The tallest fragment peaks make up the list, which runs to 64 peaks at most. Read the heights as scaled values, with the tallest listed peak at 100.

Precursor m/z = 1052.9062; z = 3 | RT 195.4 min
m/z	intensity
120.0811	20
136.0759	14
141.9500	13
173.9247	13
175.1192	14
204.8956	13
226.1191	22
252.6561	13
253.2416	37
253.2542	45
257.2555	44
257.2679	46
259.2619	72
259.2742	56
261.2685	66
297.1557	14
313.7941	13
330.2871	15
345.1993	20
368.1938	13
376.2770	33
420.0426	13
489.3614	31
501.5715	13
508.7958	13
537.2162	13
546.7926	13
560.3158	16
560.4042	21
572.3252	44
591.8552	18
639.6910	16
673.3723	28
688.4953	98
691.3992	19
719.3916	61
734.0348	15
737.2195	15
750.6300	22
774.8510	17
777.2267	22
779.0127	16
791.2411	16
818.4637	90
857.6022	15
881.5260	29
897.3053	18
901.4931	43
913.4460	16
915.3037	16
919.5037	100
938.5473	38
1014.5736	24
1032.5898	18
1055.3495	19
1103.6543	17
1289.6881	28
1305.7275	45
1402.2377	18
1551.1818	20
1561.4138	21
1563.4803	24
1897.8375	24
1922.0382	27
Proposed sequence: [TMT6plex]-DLNFVTISSTLATQMPQAAGSAYALK[TMT6plex]
Reliability: probable, 90%
PTMs: a TMT 6/10/11-plex tag on the N-terminus and a TMT 6/10/11-plex tag on K26; Chemical formula: C135[13C]8H232N32[15N]2O43S; Monoisotopic mass: 3155.6942 Da
Assigned peaks: {"Imm-F": 120.0811, "Imm-Y": 136.0759, "internal-PQA": 297.1557, "b1": 345.1993, "internal-PQAA": 368.1938, "y1": 376.2770, "y2": 489.3614, "y3": 560.4042, "b3": 572.3252, "a4": 691.3992, "b4": 719.3916, "b5": 818.4637, "y6": 881.5260, "b6-H2O": 901.4931, "b6": 919.5037, "y7": 938.5473, "b7-H2O": 1014.5736, "b7": 1032.5898, "b10-H2O": 1289.6881, "y11": 1305.7275}

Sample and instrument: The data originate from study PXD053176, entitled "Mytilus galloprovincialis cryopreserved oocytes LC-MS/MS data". Sample source (organism): Mytilus galloprovincialis. Experimental condition: material: oocytes; multiplexed conditions: seawater control, DMSO 1.5 M, ethylene glycol 1.5 M, each cryoprotectant with flash freezing or monitored slow freezing; fraction: 8. Proteins were proteolysed with trypsin. The instrument used was LTQ Orbitrap Elite.